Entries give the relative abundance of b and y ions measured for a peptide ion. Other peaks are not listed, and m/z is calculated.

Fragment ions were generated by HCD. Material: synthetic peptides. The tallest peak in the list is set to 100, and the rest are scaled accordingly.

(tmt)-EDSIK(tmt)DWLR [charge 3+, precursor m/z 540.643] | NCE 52
mz = 175.119 i = 100 label = y1,
mz = 561.272 i = 45 label = b3,
mz = 474.240 i = 35 label = b2,
mz = 474.282 i = 33 label = y3,
mz = 573.824 i = 21 label = b6++,
mz = 359.213 i = 19 label = b1,
mz = 674.356 i = 13 label = b4,
mz = 288.203 i = 10 label = y2,
mz = 516.310 i = 8 label = b5++,
mz = 589.309 i = 8 label = y4,
mz = 631.359 i = 6 label = y8++

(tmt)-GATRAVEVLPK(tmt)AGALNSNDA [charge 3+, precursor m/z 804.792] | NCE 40
mz = 457.766 i = 100 label = b7++,
mz = 563.843 i = 42 label = b9++,
mz = 507.301 i = 39 label = b8++,
mz = 914.526 i = 35 label = b7,
mz = 1126.678 i = 34 label = b9,
mz = 855.027 i = 33 label = b13++,
mz = 308.192 i = 27 label = b4++,
mz = 790.998 i = 22 label = b11++,
mz = 1013.594 i = 22 label = b8,
mz = 890.546 i = 21 label = b14++,
mz = 205.082 i = 18 label = y2,
mz = 459.276 i = 13 label = b3,
mz = 826.517 i = 13 label = b12++,
mz = 1004.109 i = 12 label = b16++,
mz = 358.229 i = 11 label = b2,
mz = 343.711 i = 9 label = b5++,
mz = 1286.690 i = 9 label = y11,
mz = 612.369 i = 8 label = b10++,
mz = 287.192 i = 7 label = b1,
mz = 615.378 i = 7 label = b4,
mz = 393.245 i = 6 label = b6++,
mz = 785.483 i = 6 label = b6,
mz = 947.088 i = 6 label = b15++,
mz = 319.125 i = 4 label = y3,
mz = 1223.731 i = 4 label = b10,
mz = 406.157 i = 3 label = y4,
mz = 686.415 i = 3 label = b5,
mz = 899.499 i = 3 label = y16++

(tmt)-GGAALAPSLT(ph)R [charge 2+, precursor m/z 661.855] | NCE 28
mz = 670.409 i = 100 label = b6,
mz = 175.119 i = 92 label = y1,
mz = 599.371 i = 45 label = b5,
mz = 486.287 i = 22 label = b4,
mz = 967.577 i = 16 label = b9,
mz = 415.250 i = 11 label = b3,
mz = 854.493 i = 9 label = b8,
mz = 287.192 i = 7 label = b1,
mz = 344.213 i = 7 label = b2,
mz = 724.339 i = 5 label = y6,
mz = 908.460 i = 5 label = y8,
mz = 469.217 i = 3 label = y3,
mz = 837.423 i = 3 label = y7

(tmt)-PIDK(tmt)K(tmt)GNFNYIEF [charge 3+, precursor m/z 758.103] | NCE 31
mz = 933.048 i = 100 label = b10++,
mz = 989.590 i = 79 label = b11++,
mz = 851.516 i = 71 label = b9++,
mz = 555.334 i = 64 label = b3,
mz = 859.488 i = 57 label = y10++,
mz = 166.086 i = 43 label = y1,
mz = 1054.111 i = 36 label = b12++,
mz = 720.961 i = 21 label = b7++,
mz = 295.129 i = 14 label = y2,
mz = 635.429 i = 14 label = b5++,
mz = 794.495 i = 14 label = b8++,
mz = 440.307 i = 7 label = b2,
mz = 456.800 i = 7 label = b4++,
mz = 917.001 i = 7 label = y11++

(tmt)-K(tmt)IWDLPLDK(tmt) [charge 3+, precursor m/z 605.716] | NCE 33
mz = 606.381 i = 100 label = b6++,
mz = 501.313 i = 40 label = b4++,
mz = 557.855 i = 15 label = b5++,
mz = 701.440 i = 13 label = y4,
mz = 814.524 i = 8 label = y5,
mz = 376.276 i = 7 label = y1,
mz = 351.223 i = 6 label = y4++,
mz = 720.437 i = 5 label = b8++,
mz = 491.303 i = 4 label = y2,
mz = 350.760 i = 3 label = b2++,
mz = 443.799 i = 3 label = b3++,
mz = 604.387 i = 3 label = y3,
mz = 1001.618 i = 3 label = b4,
mz = 662.923 i = 2 label = b7++,
mz = 929.551 i = 2 label = y6,
mz = 1114.703 i = 2 label = b5,
mz = 294.218 i = 1 label = b1++

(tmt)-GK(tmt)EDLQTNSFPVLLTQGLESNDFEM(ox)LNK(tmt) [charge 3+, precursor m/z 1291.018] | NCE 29
mz = 887.991 i = 100 label = b12++,
mz = 944.533 i = 94 label = b13++,
mz = 789.930 i = 88 label = b10++,
mz = 1001.075 i = 62 label = b14++,
mz = 1578.853 i = 56 label = b10,
mz = 716.396 i = 44 label = b9++,
mz = 1342.651 i = 38 label = y9,
mz = 376.276 i = 31 label = y1,
mz = 1471.694 i = 31 label = y10,
mz = 1641.799 i = 31 label = y12,
mz = 444.763 i = 25 label = b4++,
mz = 490.319 i = 25 label = y2,
mz = 1115.628 i = 25 label = b16++,
mz = 1144.139 i = 25 label = b17++,
mz = 838.456 i = 19 label = b11++,
mz = 1026.549 i = 19 label = y6,
mz = 1051.599 i = 19 label = b15++,
mz = 1200.681 i = 19 label = b18++,
mz = 1255.619 i = 19 label = y8,
mz = 603.403 i = 12 label = y3,
mz = 672.880 i = 12 label = b8++,
mz = 750.438 i = 12 label = y4,
mz = 879.481 i = 12 label = y5,
mz = 1129.662 i = 12 label = b6,
mz = 1141.576 i = 12 label = y7,
mz = 1147.101 i = 12 label = y18++,
mz = 1431.784 i = 12 label = b9,
mz = 1584.778 i = 12 label = y11,
mz = 1769.858 i = 12 label = y13,
mz = 1774.974 i = 12 label = b12,
mz = 1870.905 i = 12 label = y14,
mz = 1365.739 i = 6 label = b21++,
mz = 1423.253 i = 6 label = b22++,
mz = 1983.990 i = 6 label = y15

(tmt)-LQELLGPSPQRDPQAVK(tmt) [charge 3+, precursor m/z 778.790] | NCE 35
mz = 771.493 i = 100 label = y5,
mz = 782.438 i = 75 label = b12++,
mz = 600.355 i = 65 label = b3,
mz = 376.276 i = 62 label = y1,
mz = 713.440 i = 60 label = b4,
mz = 826.524 i = 45 label = b5,
mz = 343.254 i = 43 label = b1,
mz = 883.545 i = 38 label = b6,
mz = 754.923 i = 29 label = y12++,
mz = 471.313 i = 27 label = b2,
mz = 546.381 i = 27 label = y3,
mz = 475.344 i = 22 label = y2,
mz = 1067.630 i = 22 label = b8,
mz = 996.557 i = 18 label = y16++,
mz = 868.007 i = 17 label = y14++,
mz = 811.465 i = 13 label = y13++,
mz = 726.412 i = 12 label = y11++,
mz = 886.520 i = 12 label = y6,
mz = 930.512 i = 10 label = b15++,
mz = 980.047 i = 10 label = b16++,
mz = 724.925 i = 9 label = b11++,
mz = 894.994 i = 9 label = b14++,
mz = 932.528 i = 9 label = y15++,
mz = 1563.869 i = 9 label = b12,
mz = 674.440 i = 8 label = y4,
mz = 1508.838 i = 8 label = y12,
mz = 634.370 i = 6 label = y9++,
mz = 1354.764 i = 6 label = y10,
mz = 1451.817 i = 5 label = y11,
mz = 1621.922 i = 5 label = y13,
mz = 386.250 i = 4 label = y5++,
mz = 1292.741 i = 3 label = b10

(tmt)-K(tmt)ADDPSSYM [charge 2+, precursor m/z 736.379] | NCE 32
mz = 444.763 i = 100 label = b4++,
mz = 580.322 i = 18 label = b7++,
mz = 888.519 i = 15 label = b4,
mz = 536.806 i = 11 label = b6++,
mz = 661.853 i = 9 label = b8++,
mz = 773.492 i = 5 label = b3,
mz = 313.122 i = 3 label = y2,
mz = 493.290 i = 3 label = b5++,
mz = 584.238 i = 3 label = y5,
mz = 587.428 i = 2 label = b1,
mz = 1072.604 i = 2 label = b6,
mz = 1159.636 i = 2 label = b7,
mz = 150.058 i = 1 label = y1

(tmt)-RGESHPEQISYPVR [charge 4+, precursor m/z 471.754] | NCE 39
mz = 398.717 i = 100 label = b5++,
mz = 511.764 i = 43 label = b7++,
mz = 371.240 i = 42 label = y3,
mz = 621.336 i = 38 label = y5,
mz = 175.119 i = 24 label = y1,
mz = 575.794 i = 23 label = b8++,
mz = 341.512 i = 17 label = b7+++,
mz = 384.198 i = 16 label = b8+++,
mz = 534.303 i = 14 label = y4,
mz = 330.187 i = 12 label = b4++,
mz = 734.420 i = 10 label = y6,
mz = 796.426 i = 9 label = b5,
mz = 447.243 i = 6 label = b6++,
mz = 659.367 i = 6 label = b4,
mz = 862.478 i = 6 label = y7,
mz = 186.124 i = 5 label = y3++,
mz = 286.671 i = 5 label = b3++,
mz = 266.147 i = 4 label = b5+++,
mz = 274.187 i = 4 label = y2,
mz = 367.713 i = 4 label = y6++,
mz = 311.171 i = 2 label = y5++,
mz = 572.335 i = 2 label = b3,
mz = 632.336 i = 2 label = b9++,
mz = 991.521 i = 2 label = y8,
mz = 298.498 i = 1 label = b6+++,
mz = 386.271 i = 1 label = b1

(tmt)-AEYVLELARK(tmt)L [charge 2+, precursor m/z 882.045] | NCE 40
mz = 430.250 i = 100 label = b2,
mz = 593.313 i = 65 label = b3,
mz = 934.508 i = 54 label = b6,
mz = 301.207 i = 46 label = b1,
mz = 692.382 i = 38 label = b4,
mz = 489.360 i = 29 label = y2,
mz = 805.466 i = 27 label = b5,
mz = 1170.777 i = 25 label = y8,
mz = 829.582 i = 22 label = y5,
mz = 958.625 i = 22 label = y6,
mz = 1071.709 i = 22 label = y7,
mz = 1333.840 i = 21 label = y9

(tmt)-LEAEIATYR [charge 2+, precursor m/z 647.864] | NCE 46
mz = 672.377 i = 100 label = b4,
mz = 175.119 i = 58 label = y1,
mz = 472.297 i = 44 label = b2,
mz = 543.334 i = 35 label = b3,
mz = 343.254 i = 24 label = b1,
mz = 785.461 i = 19 label = b5,
mz = 623.351 i = 15 label = y5,
mz = 338.182 i = 11 label = y2,
mz = 823.431 i = 10 label = y7,
mz = 856.498 i = 9 label = b6,
mz = 510.267 i = 7 label = y4,
mz = 439.230 i = 6 label = y3,
mz = 952.473 i = 4 label = y8,
mz = 752.394 i = 2 label = y6

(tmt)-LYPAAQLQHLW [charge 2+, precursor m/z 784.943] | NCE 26
mz = 626.356 i = 100 label = b9++,
mz = 682.898 i = 93 label = b10++,
mz = 1114.646 i = 32 label = b8,
mz = 455.240 i = 15 label = y3,
mz = 506.318 i = 12 label = b2,
mz = 873.503 i = 12 label = b6,
mz = 986.587 i = 10 label = b7,
mz = 674.407 i = 6 label = b4,
mz = 745.445 i = 6 label = b5,
mz = 343.254 i = 5 label = b1,
mz = 1063.568 i = 5 label = y9,
mz = 318.181 i = 3 label = y2,
mz = 583.299 i = 3 label = y4,
mz = 1226.632 i = 3 label = y10,
mz = 696.383 i = 2 label = y5,
mz = 1251.705 i = 2 label = b9

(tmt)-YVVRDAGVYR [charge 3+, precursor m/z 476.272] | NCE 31
mz = 545.316 i = 100 label = b8++,
mz = 626.848 i = 72 label = b9++,
mz = 492.302 i = 69 label = b2,
mz = 175.119 i = 67 label = y1,
mz = 431.753 i = 63 label = b5++,
mz = 565.309 i = 63 label = y5,
mz = 494.272 i = 56 label = y4,
mz = 680.336 i = 47 label = y6,
mz = 495.782 i = 38 label = b7++,
mz = 591.370 i = 31 label = b3,
mz = 374.239 i = 26 label = b4++,
mz = 338.182 i = 15 label = y2,
mz = 393.234 i = 15 label = b1,
mz = 517.791 i = 14 label = y9++,
mz = 437.251 i = 11 label = y3,
mz = 467.271 i = 7 label = b6++,
mz = 283.158 i = 4 label = y5++